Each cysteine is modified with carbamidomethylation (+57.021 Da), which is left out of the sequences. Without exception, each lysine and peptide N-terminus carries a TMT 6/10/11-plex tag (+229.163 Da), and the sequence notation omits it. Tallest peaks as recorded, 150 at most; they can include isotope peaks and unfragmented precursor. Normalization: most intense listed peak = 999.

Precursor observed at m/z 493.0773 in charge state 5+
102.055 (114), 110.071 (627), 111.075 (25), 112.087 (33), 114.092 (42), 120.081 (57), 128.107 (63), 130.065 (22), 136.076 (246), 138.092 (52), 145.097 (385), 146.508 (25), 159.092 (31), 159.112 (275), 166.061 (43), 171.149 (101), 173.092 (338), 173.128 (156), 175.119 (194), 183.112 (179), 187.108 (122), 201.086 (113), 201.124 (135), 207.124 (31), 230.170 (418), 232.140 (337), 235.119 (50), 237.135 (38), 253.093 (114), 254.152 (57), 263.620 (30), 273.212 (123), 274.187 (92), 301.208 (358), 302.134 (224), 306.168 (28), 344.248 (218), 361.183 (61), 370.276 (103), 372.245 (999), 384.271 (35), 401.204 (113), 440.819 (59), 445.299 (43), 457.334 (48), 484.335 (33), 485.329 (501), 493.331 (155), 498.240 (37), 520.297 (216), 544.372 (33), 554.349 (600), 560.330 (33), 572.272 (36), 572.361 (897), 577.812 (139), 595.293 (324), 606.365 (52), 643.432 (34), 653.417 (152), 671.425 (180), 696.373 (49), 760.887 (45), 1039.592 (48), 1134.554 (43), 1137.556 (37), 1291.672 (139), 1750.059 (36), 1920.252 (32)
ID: AAISVVTAEVHDSKPHEGR [0.99]
Modified residues: only the fixed ones
Formula: C101[13C]8H179N29[15N]2O33
Mass error: +0.4 ppm
Backbone bonds with an ion: 13 of 18
Interpreted peaks:
372.245  b2
572.361  b4
110.071  imm. H
554.349  b4-H2O
485.329  b3
230.170  cleaved tag
145.097  internal-TA-CO
301.208  b1
173.092  internal-TA
232.140  y2
595.293  y5
159.112  internal-SV-CO
302.134  internal-TAE
344.248  a2
520.297  y7++
175.119  y1
671.425  b5
183.112  internal-IS-H2O
173.128  internal-IS-CO
653.417  b5-H2O
577.812  y8++
1291.672  y9
201.124  internal-IS
273.212  a1
187.108  internal-SV
102.055  imm. E
253.093  internal-HD
401.204  internal-VTAE
201.086  internal-AE
361.183  y3
235.119  internal-PH
1039.592  y7
457.334  a3
445.299  internal-SK
237.135  internal-VH
498.240  y4
643.432  a5
112.087  imm. R-NH3
207.124  internal-PH-CO
111.075  imm. H isotope

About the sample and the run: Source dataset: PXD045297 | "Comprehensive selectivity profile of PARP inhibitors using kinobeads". Sample species: Homo sapiens. Sample details: material: lysate mix of HEK293, K-562, HepG2 cells and placenta; method: kinobeads pull-down, TMT labelled. Enzymatic digestion was performed using trypsin.